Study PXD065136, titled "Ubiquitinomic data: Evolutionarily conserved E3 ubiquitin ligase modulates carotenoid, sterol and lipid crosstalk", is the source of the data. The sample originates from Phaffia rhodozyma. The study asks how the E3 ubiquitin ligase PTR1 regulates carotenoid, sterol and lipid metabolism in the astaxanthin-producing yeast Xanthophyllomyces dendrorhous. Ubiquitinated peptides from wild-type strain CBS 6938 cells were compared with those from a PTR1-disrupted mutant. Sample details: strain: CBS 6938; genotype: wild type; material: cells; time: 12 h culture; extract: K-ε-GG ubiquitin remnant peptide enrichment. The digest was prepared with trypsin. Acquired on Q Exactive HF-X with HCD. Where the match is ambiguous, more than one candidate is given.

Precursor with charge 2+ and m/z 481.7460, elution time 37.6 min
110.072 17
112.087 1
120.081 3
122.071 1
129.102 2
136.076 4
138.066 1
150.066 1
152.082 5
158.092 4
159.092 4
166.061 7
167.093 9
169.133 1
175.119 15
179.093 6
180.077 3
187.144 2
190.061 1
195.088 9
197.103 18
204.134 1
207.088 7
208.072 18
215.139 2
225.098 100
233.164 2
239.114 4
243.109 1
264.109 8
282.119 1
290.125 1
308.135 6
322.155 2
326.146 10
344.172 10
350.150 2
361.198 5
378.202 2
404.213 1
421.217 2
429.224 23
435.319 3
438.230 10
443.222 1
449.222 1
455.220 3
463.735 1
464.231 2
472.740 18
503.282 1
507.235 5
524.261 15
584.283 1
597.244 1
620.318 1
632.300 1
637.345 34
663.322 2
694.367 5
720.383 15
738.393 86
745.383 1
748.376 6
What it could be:
* SHTLYWR 99%
Molecular formula: C45H63N13O11 | Calculated monoisotopic mass: 961.4770 Da | Explained intensity: 79% | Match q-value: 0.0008 | Measured neutral mass: 961.477 Da | Order not fixed by the main ion series: none
Labelled peaks: 110.072 -> Imm-H, 112.087 -> Imm-R-NH3, 136.076 -> Imm-Y, 158.092 -> y1-NH3, 159.092 -> Imm-W, 175.119 -> y1, 187.144 -> internal TL-CO, 197.103 -> a2, 207.088 -> b2-H2O, 215.139 -> internal TL, 225.098 -> b2, 239.114 -> internal HT, 308.135 -> b3-H2O, 322.155 -> internal YW-CO, 326.146 -> b3, 344.172 -> y2-NH3, 350.150 -> internal YW, 361.198 -> y2, 378.202 -> internal TLY, 421.217 -> b4-H2O, 429.224 -> y6-H2O++, 438.230 -> y6++, 472.740 -> precursor-H2O++, 507.235 -> y3-NH3, 524.261 -> y3, 584.283 -> b5-H2O, 620.318 -> y4-NH3, 637.345 -> y4, 720.383 -> y5-H2O, 738.393 -> y5